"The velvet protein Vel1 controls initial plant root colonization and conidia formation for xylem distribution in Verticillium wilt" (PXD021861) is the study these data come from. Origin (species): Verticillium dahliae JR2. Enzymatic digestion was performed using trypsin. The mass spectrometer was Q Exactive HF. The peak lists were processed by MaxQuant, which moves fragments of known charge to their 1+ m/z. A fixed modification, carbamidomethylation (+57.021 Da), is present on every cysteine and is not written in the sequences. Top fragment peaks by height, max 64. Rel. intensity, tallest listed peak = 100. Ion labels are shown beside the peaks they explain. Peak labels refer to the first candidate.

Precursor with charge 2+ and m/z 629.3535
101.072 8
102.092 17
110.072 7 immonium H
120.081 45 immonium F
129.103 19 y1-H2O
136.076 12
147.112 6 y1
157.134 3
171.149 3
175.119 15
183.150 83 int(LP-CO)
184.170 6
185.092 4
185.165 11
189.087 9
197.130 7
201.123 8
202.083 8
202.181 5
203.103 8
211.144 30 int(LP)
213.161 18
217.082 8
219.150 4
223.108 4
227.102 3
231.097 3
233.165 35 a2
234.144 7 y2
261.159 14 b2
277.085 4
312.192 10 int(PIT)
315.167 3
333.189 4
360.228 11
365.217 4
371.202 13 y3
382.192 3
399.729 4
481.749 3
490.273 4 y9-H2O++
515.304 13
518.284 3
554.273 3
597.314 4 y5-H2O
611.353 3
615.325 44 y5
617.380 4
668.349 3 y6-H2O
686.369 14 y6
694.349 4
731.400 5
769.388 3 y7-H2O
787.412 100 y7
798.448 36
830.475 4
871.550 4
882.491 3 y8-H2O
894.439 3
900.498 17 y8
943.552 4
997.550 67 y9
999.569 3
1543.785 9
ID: FLPITAPFHSK
Confidence: 0.99
Elemental formula: C62H92N14O14; Calculated monoisotopic mass: 1256.6917 Da; Precursor error: +0.6 ppm; Matched intensity: 64%; Bond coverage: 8 of 10; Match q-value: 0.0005